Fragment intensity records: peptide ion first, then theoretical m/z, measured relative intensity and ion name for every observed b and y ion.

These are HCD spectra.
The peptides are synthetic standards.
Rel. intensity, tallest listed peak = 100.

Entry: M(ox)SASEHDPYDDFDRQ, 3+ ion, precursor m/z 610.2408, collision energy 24
147.076 8 y1
235.075 44 b2
283.140 6 y4²⁺
303.178 13 y2
306.112 16 b3
330.126 7 b6²⁺
340.654 7 y5²⁺
387.640 41 b7²⁺
393.144 3 b4
398.167 8 y6²⁺
418.204 29 y3
436.166 9 b8²⁺
479.699 2 y7²⁺
517.698 13 b9²⁺
522.186 2 b5
528.225 88 y8²⁺
565.273 43 y4
575.211 23 b10²⁺
585.739 17 y9²⁺
632.725 16 b11²⁺
654.268 15 y10²⁺
659.245 8 b6
680.300 62 y5
706.259 2 b12²⁺
718.789 8 y11²⁺
762.305 68 y12²⁺
774.272 31 b7
795.327 96 y6
797.824 100 y13²⁺
841.340 64 y14²⁺
841.823 44 b14²⁺
871.325 5 b8
958.390 14 y7
1034.388 3 b9
1055.443 56 y8
1149.415 2 b10
1170.470 8 y9
1264.442 2 b11

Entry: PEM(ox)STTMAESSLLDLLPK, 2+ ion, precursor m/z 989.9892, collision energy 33
147.113 12 y1
227.103 43 b2
244.166 100 y2
357.250 19 y3
374.138 23 b3
461.170 7 b4
470.334 13 y4
562.218 2 b5
585.361 8 y5
663.265 4 b6
698.445 6 y6
794.306 6 b7
865.343 6 b8
898.561 4 y8
985.593 13 y9
994.386 6 b9
1081.418 2 b10
1114.635 13 y10
1168.450 2 b11
1185.672 18 y11
1281.534 2 b12
1316.713 5 y12
1417.761 5 y13
1509.645 5 b14
1518.808 2 y14

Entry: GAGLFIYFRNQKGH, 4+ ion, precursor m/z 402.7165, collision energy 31
129.066 22 b2
156.077 71 y1
186.087 6 b3
213.098 38 y2
299.171 4 b4
341.193 5 y3
350.514 3 y8³⁺
370.202 4 y6²⁺
388.209 2 y9³⁺
437.232 2 y10³⁺
443.736 24 y7²⁺
446.240 3 b5
513.282 2 b9²⁺
525.267 100 y8²⁺
581.809 45 y9²⁺
583.295 4 y5
655.344 38 y10²⁺
739.396 3 y6
869.456 1 b8
886.464 4 y7
1025.557 1 b9
1049.528 8 y8

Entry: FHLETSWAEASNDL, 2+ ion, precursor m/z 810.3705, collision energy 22
247.129 17 y2
361.172 18 y3
448.204 38 y4
519.241 35 y5
527.261 13 b4
551.254 20 b9²⁺
586.772 21 b10²⁺
630.288 11 b11²⁺
648.284 18 y6
719.321 17 y7
744.823 71 b13²⁺
901.420 29 b7
905.400 11 y8
972.457 58 b8
1101.500 100 b9
1172.537 88 b10
1259.569 27 b11
1373.612 11 b12

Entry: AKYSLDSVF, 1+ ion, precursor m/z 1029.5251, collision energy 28
200.139 7 b2
363.203 4 b3
450.235 8 b4
467.214 2 y4
563.319 23 b5
667.330 4 y6
678.346 48 b6
765.378 28 b7
830.393 11 y7
864.446 100 b8

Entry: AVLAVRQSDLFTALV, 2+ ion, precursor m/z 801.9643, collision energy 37
118.086 2 y1
171.113 35 b2
231.170 25 y2
284.197 24 b3
355.234 15 b4
403.255 1 y4
454.302 4 b5
470.764 12 b9²⁺
527.306 4 b10²⁺
610.404 9 b6
651.364 5 b12²⁺
738.462 4 b7
825.494 6 b8
940.521 100 b9
1053.605 70 b10
1149.626 2 y10
1200.674 18 b11
1248.695 1 y11
1301.721 8 b12
1319.732 2 y12
1372.758 13 b13

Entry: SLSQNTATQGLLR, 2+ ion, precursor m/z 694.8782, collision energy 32
175.119 23 y1
201.123 48 b2
288.155 12 b3
288.203 16 y2
401.287 7 y3
458.309 28 y4
586.367 23 y5
687.415 59 y6
758.452 73 y7
859.500 57 y8
973.543 100 y9
1101.601 22 y10
1188.633 39 y11

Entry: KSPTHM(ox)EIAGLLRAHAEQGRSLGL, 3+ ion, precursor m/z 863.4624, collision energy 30
132.102 6 y1
157.097 17 b3²⁺
216.134 15 b2
534.283 12 y10²⁺
551.294 15 b5
647.845 14 b12²⁺
647.852 14 y12²⁺
704.394 89 y13²⁺
730.421 21 y7
789.447 45 y15²⁺
824.966 85 y16²⁺
859.463 14 y8
881.508 67 y17²⁺
930.500 16 y9
946.029 100 y18²⁺
1019.547 53 y19²⁺
1088.076 21 y20²⁺
1138.596 22 y11
1138.600 22 y21²⁺
1187.126 30 y22²⁺

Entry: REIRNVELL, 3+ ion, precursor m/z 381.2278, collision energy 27
132.102 18 y1
245.186 3 y2
278.172 1 b4²⁺
286.151 1 b2
335.193 3 b5²⁺
372.224 4 y6²⁺
384.727 9 b6²⁺
449.249 100 b7²⁺
505.791 30 b8²⁺
897.490 2 b7

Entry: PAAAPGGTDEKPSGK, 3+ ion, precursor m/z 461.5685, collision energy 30
147.113 6 y1
169.097 20 b2
204.134 3 y2
240.134 21 b3
258.661 1 y5²⁺
291.166 2 y3
311.171 15 b4
323.182 4 y6²⁺
380.695 3 y7²⁺
388.219 22 y4
408.224 2 b5
431.219 5 y8²⁺
459.730 3 y9²⁺
465.246 3 b6
488.241 4 y10²⁺
516.314 5 y5
522.267 5 b7
536.767 100 y11²⁺
572.286 15 y12²⁺
590.286 2 b13²⁺
607.804 8 y13²⁺
643.323 8 y14²⁺
645.357 8 y6
738.342 2 b9
760.384 7 y7
861.431 2 y8
918.453 3 y9
975.474 7 y10
1072.527 6 y11

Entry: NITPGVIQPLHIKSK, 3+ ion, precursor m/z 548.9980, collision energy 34
147.113 46 y1
228.134 77 b2
234.145 40 y2
306.695 4 y5²⁺
329.182 28 b3
362.240 28 y3
411.763 7 y7²⁺
475.324 16 y4
532.335 9 y9²⁺
581.869 5 y10²⁺
610.380 17 y11²⁺
612.383 28 y5
658.906 66 y12²⁺
709.430 19 y13²⁺
725.467 6 y6
822.520 100 y7
950.578 13 y8
1063.662 35 y9
1162.731 5 y10
1219.752 12 y11

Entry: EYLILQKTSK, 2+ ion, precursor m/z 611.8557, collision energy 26
147.113 6 y1
234.145 8 y2
293.113 52 b2
335.193 12 y3
352.719 1 y6²⁺
406.197 48 b3
409.261 10 y7²⁺
463.287 15 y4
465.803 38 y8²⁺
495.287 1 b8²⁺
519.281 15 b4
547.334 17 y9²⁺
591.346 34 y5
632.365 5 b5
704.430 100 y6
760.424 2 b6
817.514 68 y7
888.519 1 b7
930.598 46 y8
989.567 6 b8
1076.599 4 b9

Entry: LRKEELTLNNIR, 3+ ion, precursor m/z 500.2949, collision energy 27
175.119 8 y1
258.648 2 y4²⁺
264.169 3 b4²⁺
270.192 4 b2
288.203 5 y2
315.190 10 y5²⁺
328.690 8 b5²⁺
365.714 9 y6²⁺
385.232 39 b6²⁺
398.287 3 b3
402.246 19 y3
422.256 14 y7²⁺
435.756 25 b7²⁺
492.298 19 b8²⁺
516.289 100 y4
527.330 4 b4
549.319 4 b9²⁺
606.341 4 b10²⁺
615.346 1 y10²⁺
629.373 62 y5
656.373 16 b5
662.883 2 b11²⁺
693.397 1 y11²⁺
730.421 44 y6
769.457 15 b6
843.505 5 y7
870.504 8 b7
972.547 1 y8
983.588 1 b8
1097.631 1 b9